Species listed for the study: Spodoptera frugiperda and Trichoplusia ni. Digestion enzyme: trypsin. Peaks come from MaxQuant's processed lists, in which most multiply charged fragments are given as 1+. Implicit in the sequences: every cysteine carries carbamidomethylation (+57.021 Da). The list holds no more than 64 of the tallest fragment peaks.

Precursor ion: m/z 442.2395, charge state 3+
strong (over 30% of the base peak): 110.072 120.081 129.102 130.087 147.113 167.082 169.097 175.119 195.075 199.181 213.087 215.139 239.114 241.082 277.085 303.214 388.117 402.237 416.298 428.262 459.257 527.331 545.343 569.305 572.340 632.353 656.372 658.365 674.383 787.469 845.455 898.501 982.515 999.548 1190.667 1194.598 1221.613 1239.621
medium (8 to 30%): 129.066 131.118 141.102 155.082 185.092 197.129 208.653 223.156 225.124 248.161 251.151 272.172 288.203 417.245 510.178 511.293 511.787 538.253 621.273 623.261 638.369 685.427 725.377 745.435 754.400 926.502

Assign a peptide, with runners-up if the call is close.
IQTHCILGPGTK
Estimated probability: 99%

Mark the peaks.
* 147.113 = y1
* 248.161 = y2
* 402.237 = y4
* 459.257 = y5
* 572.340 = y6
* 685.427 = y7
* 845.455 = y8
* 982.515 = y9
* 129.102 = y1-H2O
* 130.087 = y1-NH3
* 1194.598 = y11-NH3
* 225.124 = b2-NH3
* 623.261 = b5-NH3
* 110.072 = imm(H)

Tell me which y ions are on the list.
y1, y2, y4, y5, y6, y7, y8 and y9.